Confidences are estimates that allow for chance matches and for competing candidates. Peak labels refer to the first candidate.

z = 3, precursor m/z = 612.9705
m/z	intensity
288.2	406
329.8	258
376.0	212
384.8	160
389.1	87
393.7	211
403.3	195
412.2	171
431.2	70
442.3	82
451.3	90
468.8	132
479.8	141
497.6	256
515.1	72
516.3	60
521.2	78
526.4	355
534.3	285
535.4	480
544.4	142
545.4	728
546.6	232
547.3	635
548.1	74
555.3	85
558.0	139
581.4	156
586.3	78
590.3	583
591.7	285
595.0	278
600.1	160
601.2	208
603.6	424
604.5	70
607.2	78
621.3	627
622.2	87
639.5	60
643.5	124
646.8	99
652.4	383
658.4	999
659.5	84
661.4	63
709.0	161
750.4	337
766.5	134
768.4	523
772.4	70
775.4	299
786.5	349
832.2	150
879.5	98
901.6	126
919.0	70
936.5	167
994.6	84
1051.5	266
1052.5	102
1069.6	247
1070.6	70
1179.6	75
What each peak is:
| m/z | ion |
|---|---|
| 288.2 | y2 |
| 403.3 | y3 |
| 534.3 | y4 |
| 621.3 | y5 |
| 768.4 | y6 |
| 879.5 | y7 |
| 936.5 | y8 |
| 468.8 | y8²⁺ |
| 1051.5 | y9 |
| 526.4 | y9²⁺ |
| 1179.6 | y10 |
| 590.3 | y10²⁺ |
| 646.8 | y11²⁺ |
| 545.4 | b3 |
| 658.4 | b4 |
| 786.5 | b5 |
| 901.6 | b6 |
| 479.8 | b7²⁺ |
| 1069.6 | b8 |
| 535.4 | b8²⁺ |
| 652.4 | b10²⁺ |
| 775.4 | b12²⁺ |
| 832.2 | b13²⁺ |
| 750.4 | y6-H2O |
| 431.2 | y7-H2O²⁺ |
| 581.4 | y10-H2O²⁺ |
| 643.5 | b10-H2O²⁺ |
| 709.0 | b11-H2O²⁺ |
| 766.5 | b12-H2O²⁺ |
| 607.2 | p-H2O³⁺ |
| 622.2 | y5 iso1 |
| 659.5 | b4 iso1 |
| 1052.5 | y9 iso1 |
| 1070.6 | b8 iso1 |
Best match: [TMT6plex]-DSLLQDGE[Dehydrated]FSMDLR
P(correct): 85%
Close rivals: another sequence or form (15%)
Formula: C76[13C]4H126N19[15N]O27S
Cleavages seen: 11 of 13
From protein: Profilin-1 (PFN1, P07737)
Organism: Homo sapiens

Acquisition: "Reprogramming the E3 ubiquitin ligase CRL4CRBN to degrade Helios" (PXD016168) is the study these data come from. The sample comes from Homo sapiens. Recorded for this sample: run type: fraction series; strain: Jurkat; material: cells; health: T-cell acute lymphoblastic leukemia cell line; time: 4 hours; tmt channels: vehicle (DMSO) x3, ALV1 1 µM, ALV2 1 µM; fraction: 15. Proteins were proteolysed with trypsin. Tandem mass spectra were obtained on Orbitrap Fusion Lumos by means of CID fragmentation. The fragment scans are low resolution (about ±0.5 m/z).